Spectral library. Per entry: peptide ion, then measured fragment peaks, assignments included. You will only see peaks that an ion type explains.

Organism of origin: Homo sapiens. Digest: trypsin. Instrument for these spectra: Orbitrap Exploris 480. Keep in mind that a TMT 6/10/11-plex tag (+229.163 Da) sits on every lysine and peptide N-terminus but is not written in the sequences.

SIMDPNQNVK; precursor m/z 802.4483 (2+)
230.170[100.0] <intact tag>; 289.207[16.5] <a1>
317.202[46.5] <b1>; 340.161[5.9] <internal-PNQ>
376.275[33.9] <y1>; 402.291[15.3] <a2>
430.286[24.1] <b2>; 475.344[11.1] <y2>
561.326[16.1] <b3>; 589.386[12.0] <y3>
676.353[84.6] <b4>; 717.446[6.4] <y4>
887.449[7.0] <b6>; 911.515[9.0] <y6-NH3>
928.540[39.5] <y6>; 1129.551[6.8] <b8>
Estimated probability: 0.99

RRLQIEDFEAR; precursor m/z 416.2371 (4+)
120.081[100.0] <immonium F>; 158.092[20.8] <y1-NH3>
175.119[35.9] <y1>; 229.129[9.2] <y2-NH3>
230.170[13.9] <intact tag>; 246.156[53.8] <y2>
263.177[4.6] <b2-NH3++>; 328.231[11.3] <b3++>
357.188[14.2] <y3-H2O>; 375.198[30.7] <y3>
440.292[4.4] <b5-NH3++>; 522.267[14.0] <y4>
542.372[4.8] <b2>; 637.295[9.9] <y5>
638.430[16.9] <b3-NH3>; 755.521[51.2] <a4>
766.337[4.3] <y6>; 766.489[52.0] <b4-NH3>
783.515[51.6] <b4>; 997.646[44.7] <a6>
1008.615[18.8] <b6-NH3>; 1025.642[42.2] <b6>
1123.641[41.0] <b7-NH3>; 1140.666[70.6] <b7>
Estimated probability: 0.99

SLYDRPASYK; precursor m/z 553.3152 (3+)
136.076[41.4] <immonium Y>; 230.170[100.0] <intact tag>
317.202[28.4] <b1>; 376.275[28.3] <y1>
402.291[12.2] <a2>; 430.286[34.6] <b2>
539.339[18.6] <y2>; 593.351[23.6] <b3>
626.372[33.6] <y3>; 697.408[20.0] <y4>
708.377[26.9] <b4>; 794.461[30.7] <y5>
847.453[24.9] <b5-NH3>; 950.560[18.0] <y6>
Estimated probability: 0.99

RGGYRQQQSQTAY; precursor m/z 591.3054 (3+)
136.074[61.0] <immonium Y>; 182.079[38.9] <y1>
230.168[100.0] <intact tag>; 410.241[5.6] <b5++>
802.442[12.8] <b5-NH3>; 930.503[15.8] <b6-NH3>
947.530[13.0] <b6>; 1047.596[7.4] <a7>
1058.569[33.0] <b7-NH3>; 1075.583[27.3] <b7>
1175.649[37.3] <a8>; 1186.613[28.1] <b8-NH3>
1203.646[13.5] <b8>; 1262.680[59.0] <a9>
1272.667[11.2] <b9-H2O>; 1290.671[35.3] <b9>
1390.736[65.4] <a10>; 1401.701[19.4] <b10-NH3>
1418.733[29.2] <b10>; 1501.772[29.4] <b11-H2O>
Estimated probability: 0.99